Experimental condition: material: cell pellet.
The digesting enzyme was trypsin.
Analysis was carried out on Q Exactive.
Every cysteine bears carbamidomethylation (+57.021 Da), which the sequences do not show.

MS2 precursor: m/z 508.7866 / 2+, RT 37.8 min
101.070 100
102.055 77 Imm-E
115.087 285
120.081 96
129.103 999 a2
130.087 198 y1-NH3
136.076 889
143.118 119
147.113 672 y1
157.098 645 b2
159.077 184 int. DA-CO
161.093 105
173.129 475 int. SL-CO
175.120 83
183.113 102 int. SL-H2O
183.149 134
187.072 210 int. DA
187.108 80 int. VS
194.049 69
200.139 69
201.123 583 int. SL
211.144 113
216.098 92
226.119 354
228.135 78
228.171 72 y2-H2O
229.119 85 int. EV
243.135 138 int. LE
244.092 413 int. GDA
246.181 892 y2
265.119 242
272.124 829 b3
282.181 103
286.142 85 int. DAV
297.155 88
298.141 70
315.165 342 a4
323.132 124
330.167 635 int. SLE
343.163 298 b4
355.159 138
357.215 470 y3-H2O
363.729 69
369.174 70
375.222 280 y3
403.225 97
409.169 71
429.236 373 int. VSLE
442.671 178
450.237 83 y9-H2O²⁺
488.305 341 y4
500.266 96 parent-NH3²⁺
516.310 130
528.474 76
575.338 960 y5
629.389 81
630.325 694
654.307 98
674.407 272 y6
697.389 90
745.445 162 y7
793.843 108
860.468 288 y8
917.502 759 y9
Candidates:
* VGDAVSLEVK, firm, 99%
Formula: C44H77N11O16
Calculated mass: 1015.5550 Da
Explained intensity: 70%
Bonds covered: 9 of 9
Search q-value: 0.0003
Protein: Ig-like domain-containing protein (HMPREF9195_00510, A0AA87TFS6)
Precursor neutral mass: 1015.559 Da
Residues whose order the peaks leave open: none